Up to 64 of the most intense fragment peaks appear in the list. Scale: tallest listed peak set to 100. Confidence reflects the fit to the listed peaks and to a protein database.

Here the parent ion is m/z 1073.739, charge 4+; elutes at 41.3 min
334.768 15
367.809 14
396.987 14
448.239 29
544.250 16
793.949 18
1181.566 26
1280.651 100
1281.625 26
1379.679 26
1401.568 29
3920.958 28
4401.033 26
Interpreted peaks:
448.239 → y4
1181.566 → y10
1280.651 → y11 +V
1379.679 → y12 +V
Suggested sequence: VVFTYDC[Carbamidomethyl]LDSFHDNEPHMGGYSNNIVVDENYVISVDK - 0.60

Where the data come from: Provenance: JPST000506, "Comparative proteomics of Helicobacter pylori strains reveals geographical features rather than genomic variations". Sample conditions: organism: Helicobacter pylori. Protease for the digest: trypsin.